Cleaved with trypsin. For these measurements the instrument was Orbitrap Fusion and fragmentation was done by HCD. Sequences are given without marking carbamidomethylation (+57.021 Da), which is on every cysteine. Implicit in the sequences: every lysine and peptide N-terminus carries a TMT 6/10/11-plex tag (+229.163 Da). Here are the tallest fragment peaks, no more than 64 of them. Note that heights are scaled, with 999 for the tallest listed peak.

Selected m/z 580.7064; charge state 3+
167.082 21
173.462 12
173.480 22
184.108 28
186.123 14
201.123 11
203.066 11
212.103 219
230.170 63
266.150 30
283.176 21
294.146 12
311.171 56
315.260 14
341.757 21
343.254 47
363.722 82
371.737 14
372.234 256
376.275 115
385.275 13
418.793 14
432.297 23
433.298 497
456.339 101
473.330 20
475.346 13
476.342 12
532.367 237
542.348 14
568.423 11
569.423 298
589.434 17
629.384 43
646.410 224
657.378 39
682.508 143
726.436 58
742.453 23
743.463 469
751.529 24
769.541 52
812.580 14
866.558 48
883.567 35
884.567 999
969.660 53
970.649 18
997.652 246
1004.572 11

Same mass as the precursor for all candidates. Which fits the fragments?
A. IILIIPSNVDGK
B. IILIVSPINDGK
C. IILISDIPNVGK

Answer: C, IILISDIPNVGK. Compare the matched b and y ions: 6 for A, 6 for B and 13 for C.

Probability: 99%
Peaks accounted for:
184.108	internal PN-CO
201.123	internal IS
203.066	internal SD
212.103	internal PN
230.170	whole tag
311.171	internal PNV
315.260	a1
343.254	b1
363.722	y5-NH3(2+)
372.234	y5(2+)
376.275	y1
433.298	y2
456.339	b2
532.367	y3
569.423	b3
629.384	y4-NH3
646.410	y4
682.508	b4
726.436	y5-NH3
743.463	y5
751.529	b5-H2O
769.541	b5
866.558	b6-H2O
884.567	b6
969.660	a7
997.652	b7